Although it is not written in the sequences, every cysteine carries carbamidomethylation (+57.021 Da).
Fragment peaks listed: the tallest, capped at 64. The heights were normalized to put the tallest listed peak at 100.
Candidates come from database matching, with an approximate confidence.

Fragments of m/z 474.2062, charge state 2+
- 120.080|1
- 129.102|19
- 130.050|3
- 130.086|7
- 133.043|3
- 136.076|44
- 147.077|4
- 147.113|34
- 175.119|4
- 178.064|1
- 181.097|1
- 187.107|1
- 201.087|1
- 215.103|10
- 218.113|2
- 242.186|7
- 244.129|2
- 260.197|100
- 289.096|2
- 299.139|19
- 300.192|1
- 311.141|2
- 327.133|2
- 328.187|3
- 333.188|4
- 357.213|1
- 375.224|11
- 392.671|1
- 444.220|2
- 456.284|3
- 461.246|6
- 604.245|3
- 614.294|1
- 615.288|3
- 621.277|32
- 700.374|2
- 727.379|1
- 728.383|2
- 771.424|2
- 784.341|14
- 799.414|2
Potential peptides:
1. YYCQGTR: 99%
Elemental formula: C40H58N12O13S | Intensity explained: 37% | Bond coverage: 5 of 6 | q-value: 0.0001 | Protein match: Ig-like domain-containing protein (LOC127363025, A0A8C4GG68) | Residues: 91-97 | Precursor neutral mass: 946.398 Da | Residues the ladder does not order: G5-T6
Identified fragments:
ion	m/z
y1	175.119
y3	333.188
y4	461.246
y5	621.277
y5++	311.141
y6	784.341
y6++	392.671
b2	327.133
y4-NH3	444.220
y5-NH3	604.245
a2	299.139
immonium C(cam)	133.043
immonium Y	136.076

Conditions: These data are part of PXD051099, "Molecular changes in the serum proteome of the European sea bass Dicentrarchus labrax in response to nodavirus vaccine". Sample source (organism): Dicentrarchus labrax. Recorded for this sample: material: blood serum. Proteins were proteolysed with trypsin. What were the spectra measured on? Orbitrap Exploris 480.